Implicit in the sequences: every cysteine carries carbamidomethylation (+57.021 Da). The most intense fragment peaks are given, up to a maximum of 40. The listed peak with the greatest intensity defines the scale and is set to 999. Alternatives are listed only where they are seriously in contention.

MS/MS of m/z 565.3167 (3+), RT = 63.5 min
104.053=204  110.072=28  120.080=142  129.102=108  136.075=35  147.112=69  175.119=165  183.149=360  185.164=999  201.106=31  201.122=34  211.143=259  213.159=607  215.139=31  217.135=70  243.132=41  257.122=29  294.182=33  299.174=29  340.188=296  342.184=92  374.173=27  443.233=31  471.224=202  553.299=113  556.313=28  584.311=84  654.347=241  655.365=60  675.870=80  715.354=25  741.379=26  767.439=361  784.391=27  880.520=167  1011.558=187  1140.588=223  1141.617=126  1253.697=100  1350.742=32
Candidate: VIMPLEMILTSYKR - 0.99
Modified residues: none
Molecular formula: C77H132N18O20S2
Precursor error: -1.4 ppm
Explained intensity: 82%
Bonds covered: 10 of 13
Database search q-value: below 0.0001
Stretches of unproven order: V1-I2, S11-K13
Fragment assignments: imm M = 104.053 | imm Y = 136.075 | y1 = 175.119 | internal PL-CO = 183.149 | a2 = 185.164 | internal PL = 211.143 | b2 = 213.159 | internal LT = 215.139 | internal LE = 243.132 | internal IMP = 342.184 | internal LEM = 374.173 | internal MPLE = 471.224 | y4 = 553.299 | internal PLEMI = 584.311 | y5 = 654.347 | y11²⁺ = 675.870 | y12²⁺ = 741.379 | y6 = 767.439 | y7 = 880.520 | y8 = 1011.558 | y9 = 1140.588 | b10 = 1141.617 | y10 = 1253.697 | y11 = 1350.742

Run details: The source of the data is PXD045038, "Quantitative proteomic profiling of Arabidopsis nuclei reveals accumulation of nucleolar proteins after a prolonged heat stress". The sample was obtained from Arabidopsis thaliana. The study asks how heat stress changes the nuclear proteome of Arabidopsis seedlings. Nuclei were isolated from 15-day-old Col-0 seedlings at 22 °C, after 37 °C for 4 h or 24 h, and after 24 h recovery at 22 °C, with three biological replicates each, and analysed by label-free quantification. Percoll-gradient nuclei isolation from seedlings; nuclear proteins stacked in SDS-PAGE gel, in-gel trypsin digestion; nanoAcquity nanoLC coupled to Q Exactive Plus, data-dependent acquisition, label-free XIC quantification (Proline). Sample conditions: strain: Col-0; material: seedling nuclei; time: 15-day-old seedlings; medium: MS medium with 1% sucrose; extract: nuclear protein extract. Digestion of the proteins employed trypsin. Mass spectrometer: Q Exactive Plus.